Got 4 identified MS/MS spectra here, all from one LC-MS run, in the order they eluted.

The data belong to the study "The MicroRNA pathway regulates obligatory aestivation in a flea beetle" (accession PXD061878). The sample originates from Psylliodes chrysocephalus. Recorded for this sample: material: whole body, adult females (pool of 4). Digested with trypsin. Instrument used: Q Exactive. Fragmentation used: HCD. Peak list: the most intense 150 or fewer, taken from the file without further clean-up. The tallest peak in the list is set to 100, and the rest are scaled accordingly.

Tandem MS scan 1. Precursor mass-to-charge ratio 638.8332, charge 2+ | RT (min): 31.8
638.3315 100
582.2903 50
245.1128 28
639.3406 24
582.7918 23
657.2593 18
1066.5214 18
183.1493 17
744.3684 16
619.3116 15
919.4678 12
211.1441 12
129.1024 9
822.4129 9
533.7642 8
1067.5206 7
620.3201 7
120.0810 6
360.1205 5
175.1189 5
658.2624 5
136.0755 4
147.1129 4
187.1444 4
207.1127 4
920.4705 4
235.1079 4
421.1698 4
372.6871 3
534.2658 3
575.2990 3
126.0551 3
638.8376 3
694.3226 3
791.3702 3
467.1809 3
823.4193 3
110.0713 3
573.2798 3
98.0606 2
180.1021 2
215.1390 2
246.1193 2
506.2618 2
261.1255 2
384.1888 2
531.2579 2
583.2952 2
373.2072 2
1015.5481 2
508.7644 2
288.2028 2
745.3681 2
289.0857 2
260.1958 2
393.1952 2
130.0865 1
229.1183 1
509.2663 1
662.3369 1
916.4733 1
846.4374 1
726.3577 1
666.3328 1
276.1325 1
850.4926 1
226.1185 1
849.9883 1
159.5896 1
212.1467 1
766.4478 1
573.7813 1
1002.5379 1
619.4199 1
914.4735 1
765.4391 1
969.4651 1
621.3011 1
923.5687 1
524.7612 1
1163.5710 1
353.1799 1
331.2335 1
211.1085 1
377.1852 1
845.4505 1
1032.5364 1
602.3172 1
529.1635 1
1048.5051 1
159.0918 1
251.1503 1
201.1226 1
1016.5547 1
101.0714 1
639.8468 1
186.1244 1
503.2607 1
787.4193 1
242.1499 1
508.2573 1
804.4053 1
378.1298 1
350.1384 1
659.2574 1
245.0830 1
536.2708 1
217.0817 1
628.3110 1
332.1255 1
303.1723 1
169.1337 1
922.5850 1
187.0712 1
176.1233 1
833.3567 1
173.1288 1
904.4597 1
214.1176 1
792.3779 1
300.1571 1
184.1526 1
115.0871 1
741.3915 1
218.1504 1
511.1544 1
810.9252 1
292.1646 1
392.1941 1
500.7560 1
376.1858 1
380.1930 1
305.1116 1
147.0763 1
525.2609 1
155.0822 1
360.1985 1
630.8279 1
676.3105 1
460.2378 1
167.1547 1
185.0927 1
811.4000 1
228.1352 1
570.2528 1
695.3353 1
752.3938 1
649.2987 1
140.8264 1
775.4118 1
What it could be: {"IPPGTQFYKPE": "99%"}
PTMs: none | Calculated monoisotopic mass: 1275.6499 Da | Precursor error: +1.5 ppm | Protein: Zasp-like motif domain-containing protein (PSYICH_LOCUS12608, A0A9P0GDG0) | Location: 615-625
Fragment assignments: Imm-Q at 101.07; Imm-F at 120.08; Imm-Y at 136.08; int. PG at 155.08; a_2+ at 183.15; a_2+ isotope at 184.15; b_2+ at 211.14; b_2+ isotope at 212.15; y_2+ at 245.11; int. QF at 276.13; int. YK at 292.16; int. PPGT at 353.18; y_3+ at 373.21; int. PGTQ at 384.19; y_9-H2O++ at 524.76; y_9-H2O++ isotope at 525.26; int. PGTQF at 531.26; y_9++ at 533.76; y_9++ isotope at 534.27; y_4+ at 536.27; y_10-H2O++ at 573.28; y_10-H2O++ isotope at 573.78; y_10++ at 582.29; y_10++ isotope at 582.79; y_10++ 2nd isotope at 583.30; int. PPGTQF at 628.31; int. PGTQFY at 694.32; b_7+ at 741.39; y_6+ at 811.40; b_8+ at 904.46; y_8+ at 969.47; y_9-H2O+ at 1048.51; y_9+ at 1066.52; y_9+ isotope at 1067.52; y_10+ at 1163.57

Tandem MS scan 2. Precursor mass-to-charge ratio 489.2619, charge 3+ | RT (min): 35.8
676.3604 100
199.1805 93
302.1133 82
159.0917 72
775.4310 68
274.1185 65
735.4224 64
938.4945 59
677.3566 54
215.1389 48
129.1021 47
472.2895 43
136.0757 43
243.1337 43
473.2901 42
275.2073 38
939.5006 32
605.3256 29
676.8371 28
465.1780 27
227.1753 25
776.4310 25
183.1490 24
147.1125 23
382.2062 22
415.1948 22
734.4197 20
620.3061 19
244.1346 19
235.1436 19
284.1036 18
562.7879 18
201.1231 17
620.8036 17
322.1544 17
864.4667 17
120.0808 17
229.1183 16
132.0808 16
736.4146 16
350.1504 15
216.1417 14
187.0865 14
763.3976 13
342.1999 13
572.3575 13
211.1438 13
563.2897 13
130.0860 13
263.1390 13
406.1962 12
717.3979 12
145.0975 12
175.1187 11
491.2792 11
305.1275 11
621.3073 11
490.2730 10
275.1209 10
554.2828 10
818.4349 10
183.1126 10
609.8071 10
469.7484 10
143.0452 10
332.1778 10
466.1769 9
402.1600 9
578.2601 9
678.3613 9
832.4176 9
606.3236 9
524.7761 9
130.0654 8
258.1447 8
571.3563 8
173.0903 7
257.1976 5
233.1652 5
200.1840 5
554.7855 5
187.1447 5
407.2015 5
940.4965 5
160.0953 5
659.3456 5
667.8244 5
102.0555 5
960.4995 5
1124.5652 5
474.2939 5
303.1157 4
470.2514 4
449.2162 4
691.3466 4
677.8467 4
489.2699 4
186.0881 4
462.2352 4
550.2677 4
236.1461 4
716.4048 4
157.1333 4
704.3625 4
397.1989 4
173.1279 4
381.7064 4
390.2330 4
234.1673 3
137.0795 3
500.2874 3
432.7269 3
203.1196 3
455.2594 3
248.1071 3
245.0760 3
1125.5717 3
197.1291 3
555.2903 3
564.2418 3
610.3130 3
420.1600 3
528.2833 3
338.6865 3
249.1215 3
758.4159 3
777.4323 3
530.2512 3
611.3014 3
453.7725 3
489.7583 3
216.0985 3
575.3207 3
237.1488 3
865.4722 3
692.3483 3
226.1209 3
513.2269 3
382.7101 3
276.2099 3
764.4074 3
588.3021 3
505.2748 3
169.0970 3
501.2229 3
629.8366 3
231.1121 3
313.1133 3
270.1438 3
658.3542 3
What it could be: {"ILDWYVANTDKK": "99%"}
PTMs: none | Calculated monoisotopic mass: 1464.7613 Da | Precursor error: +1.8 ppm | Protein: Transaldolase (PSYICH_LOCUS2941, A0A9P0CM88) | Location: 193-204
Fragment assignments: y_1-H2O+ at 129.10; y_1-NH3+ at 130.09; Imm-Y at 136.08; Imm-Y isotope at 137.08; y_1+ at 147.11; Imm-W at 159.09; Imm-W isotope at 160.10; int. AN at 186.09; a_2+ at 199.18; a_2+ isotope at 200.18; int. LD-CO at 201.12; int. NT at 216.10; b_2+ at 227.18; int. LD at 229.12; int. YV-CO at 235.14; int. YV-CO isotope at 236.15; y_2-H2O+ at 257.20; int. YV at 263.14; int. DW-CO at 274.12; int. DW-CO isotope at 275.12; y_2+ at 275.21; y_2+ isotope at 276.21; int. DW at 302.11; int. DW isotope at 303.12; int. WY-CO at 322.15; y_6++ at 338.69; b_3+ at 342.20; int. WY at 350.15; y_3+ at 390.23; int. ANTD at 402.16; int. LDW at 415.19; int. WYV at 449.22; int. DWY at 465.18; int. DWY isotope at 466.18; y_8++ at 469.75; y_8++ isotope at 470.25; y_4+ at 491.28; a_4+ at 500.29; b_4+ at 528.28; y_9-NH3++ at 554.28; y_9-NH3++ isotope at 554.79; y_9-NH3++ 2nd isotope at 555.29; y_9++ at 562.79; y_9++ isotope at 563.29; int. DWYV at 564.24; int. LDWY at 578.26; y_5-NH3+ at 588.30; y_5+ at 605.33; y_5+ isotope at 606.32; y_10-H2O++ at 611.30; y_10++ at 620.31; y_10++ isotope at 620.80; y_10++ 2nd isotope at 621.31; y_6-H2O+ at 658.35; y_6-NH3+ at 659.35; y_6+ at 676.36; y_11++ at 676.84; b_5+ at 691.35; b_5+ isotope at 692.35; y_7-NH3+ at 758.42; y_7+ at 775.43; y_7+ isotope at 776.43; y_7+ 2nd isotope at 777.43; y_8+ at 938.49; y_8+ isotope at 939.50; y_8+ 2nd isotope at 940.50; y_9+ at 1124.57; y_9+ isotope at 1125.57

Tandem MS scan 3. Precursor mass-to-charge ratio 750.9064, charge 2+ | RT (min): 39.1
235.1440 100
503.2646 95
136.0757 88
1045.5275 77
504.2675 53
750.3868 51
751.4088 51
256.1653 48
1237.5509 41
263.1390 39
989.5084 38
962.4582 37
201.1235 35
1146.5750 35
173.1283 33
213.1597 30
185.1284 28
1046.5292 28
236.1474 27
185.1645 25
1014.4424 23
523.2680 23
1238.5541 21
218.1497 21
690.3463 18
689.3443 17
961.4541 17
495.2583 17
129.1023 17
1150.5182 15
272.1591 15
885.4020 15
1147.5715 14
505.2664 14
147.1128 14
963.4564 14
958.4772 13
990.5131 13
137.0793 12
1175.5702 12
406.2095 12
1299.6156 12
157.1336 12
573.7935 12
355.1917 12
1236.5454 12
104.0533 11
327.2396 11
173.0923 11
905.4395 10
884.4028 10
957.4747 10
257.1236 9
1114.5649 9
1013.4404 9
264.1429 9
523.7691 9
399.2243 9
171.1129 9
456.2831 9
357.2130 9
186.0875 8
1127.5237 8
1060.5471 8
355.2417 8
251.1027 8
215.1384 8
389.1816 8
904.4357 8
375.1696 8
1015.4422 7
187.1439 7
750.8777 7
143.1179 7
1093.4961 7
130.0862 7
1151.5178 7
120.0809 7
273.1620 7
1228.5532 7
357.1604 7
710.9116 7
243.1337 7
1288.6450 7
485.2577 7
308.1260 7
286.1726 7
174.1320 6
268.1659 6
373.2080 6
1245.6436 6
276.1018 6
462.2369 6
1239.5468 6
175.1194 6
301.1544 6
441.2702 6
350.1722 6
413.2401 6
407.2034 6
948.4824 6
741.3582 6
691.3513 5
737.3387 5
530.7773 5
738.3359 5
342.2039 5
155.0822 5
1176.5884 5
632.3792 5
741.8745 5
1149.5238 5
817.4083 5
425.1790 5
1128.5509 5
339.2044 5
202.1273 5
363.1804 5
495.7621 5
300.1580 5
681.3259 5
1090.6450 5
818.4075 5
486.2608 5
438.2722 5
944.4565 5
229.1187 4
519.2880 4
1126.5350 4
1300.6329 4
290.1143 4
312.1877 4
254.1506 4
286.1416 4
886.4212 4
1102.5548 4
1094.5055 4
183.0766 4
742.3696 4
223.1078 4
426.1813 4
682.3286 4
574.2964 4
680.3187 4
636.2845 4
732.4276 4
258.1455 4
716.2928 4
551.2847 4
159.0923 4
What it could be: {"ALAVTPSNDIISGSR": "99%"}
PTMs: none | Calculated monoisotopic mass: 1499.7944 Da | Precursor error: +2.6 ppm | Protein: Phospholipase A-2-activating protein (PSYICH_LOCUS15306, A0A9P0DDT2) | Location: 20-34
Fragment assignments: a_2+ at 157.13; y_1+ at 175.12; b_2+ at 185.13; b_3+ at 256.17; y_4-NH3+ at 389.18; y_4+ at 406.21; b_5-H2O+ at 438.27; b_5+ at 456.28; y_5+ at 519.29; y_10++ at 523.27; y_10++ isotope at 523.77; y_11++ at 573.79; y_11++ isotope at 574.30; y_6+ at 632.38; y_9+ at 948.48; y_10+ at 1045.53; y_10+ isotope at 1046.53; y_11+ at 1146.58; y_11+ isotope at 1147.57; y_12+ at 1245.64
Likely co-fragmented peptide: SIATIEFTDSASEK (2+), giving y_1+ at 147.11; b_2+ at 201.12; b_3+ at 272.16; b_4+ at 373.21; y_6+ at 636.28; y_8+ at 884.40; y_9+ at 1013.44; y_10+ at 1126.54

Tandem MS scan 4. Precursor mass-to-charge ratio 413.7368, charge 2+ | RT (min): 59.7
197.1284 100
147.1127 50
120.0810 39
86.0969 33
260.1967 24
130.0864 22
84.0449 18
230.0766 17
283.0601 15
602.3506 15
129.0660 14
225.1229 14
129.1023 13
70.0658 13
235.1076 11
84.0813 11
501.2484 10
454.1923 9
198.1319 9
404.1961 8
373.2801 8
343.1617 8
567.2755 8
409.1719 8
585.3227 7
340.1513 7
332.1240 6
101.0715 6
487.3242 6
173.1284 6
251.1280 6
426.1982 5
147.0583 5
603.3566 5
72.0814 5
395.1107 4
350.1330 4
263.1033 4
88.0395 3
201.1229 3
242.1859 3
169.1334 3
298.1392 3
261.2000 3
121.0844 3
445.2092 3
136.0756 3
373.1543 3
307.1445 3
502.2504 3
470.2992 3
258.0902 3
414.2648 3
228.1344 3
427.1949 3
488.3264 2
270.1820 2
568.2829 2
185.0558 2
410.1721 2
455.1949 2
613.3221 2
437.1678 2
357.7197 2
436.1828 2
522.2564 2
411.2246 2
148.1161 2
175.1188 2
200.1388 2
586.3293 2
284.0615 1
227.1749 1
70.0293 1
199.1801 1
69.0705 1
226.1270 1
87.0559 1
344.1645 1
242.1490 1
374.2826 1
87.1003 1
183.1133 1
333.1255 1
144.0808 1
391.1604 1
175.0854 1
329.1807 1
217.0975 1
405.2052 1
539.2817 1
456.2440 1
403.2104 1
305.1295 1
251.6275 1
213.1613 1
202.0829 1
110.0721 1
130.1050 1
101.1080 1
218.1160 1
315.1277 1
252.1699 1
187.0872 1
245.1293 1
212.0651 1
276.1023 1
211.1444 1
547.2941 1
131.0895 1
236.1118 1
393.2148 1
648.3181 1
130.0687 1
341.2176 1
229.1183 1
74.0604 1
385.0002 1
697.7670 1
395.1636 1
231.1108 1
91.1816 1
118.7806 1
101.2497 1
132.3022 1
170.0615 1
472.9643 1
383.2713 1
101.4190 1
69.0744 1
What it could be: {"[-17.0265]-QIDNLLK": "99%"}
PTMs: cyclisation to pyroglutamate on the N-terminus | Calculated monoisotopic mass: 825.4596 Da | Precursor error: -0.7 ppm | Protein: NADP-dependent oxidoreductase domain-containing protein (PSYICH_LOCUS2771, A0A9P0CIH6) | Location: 64-70
Fragment assignments: a_1+ at 84.04; Imm-K-NH3 at 84.08; Imm-L/I at 86.10; Imm-N at 87.06; Imm-L/I isotope at 87.10; Imm-D at 88.04; Imm-Q at 101.07; Imm-K at 101.11; y_1-H2O+ at 129.10; y_1-NH3+ at 130.09; y_1-H2O+ isotope at 130.11; y_1-NH3+ isotope at 131.09; y_1+ at 147.11; y_1+ isotope at 148.12; a_2+ at 197.13; a_2+ isotope at 198.13; int. LL-CO at 199.18; int. NL-CO at 200.14; int. ID-CO at 201.12; int. DN-CO at 202.08; b_2+ at 225.12; b_2+ isotope at 226.13; int. LL at 227.17; int. NL at 228.13; int. ID at 229.12; int. DN at 230.08; y_2-H2O+ at 242.19; y_2+ at 260.20; y_2+ isotope at 261.20; b_3+ at 340.15; int. NLL at 341.22; int. IDN at 343.16; int. IDN isotope at 344.16; y_3+ at 373.28; y_3+ isotope at 374.28; a_4+ at 426.20; b_4-H2O+ at 436.18; b_4-NH3+ at 437.17; b_4+ at 454.19; b_4+ isotope at 455.19; int. IDNL at 456.24; y_4-NH3+ at 470.30; y_4+ at 487.32; y_4+ isotope at 488.33; a_5+ at 539.28; b_5+ at 567.28; b_5+ isotope at 568.28; y_5-NH3+ at 585.32; y_5-NH3+ isotope at 586.33; y_5+ at 602.35; y_5+ isotope at 603.36
Likely co-fragmented peptide: DFSLQFPPC[+57.0215]K (3+), giving b_2+ at 263.10; y_2+ at 307.14; b_3+ at 350.13; y_3+ at 404.20; y_4+ at 501.25; y_5+ at 648.32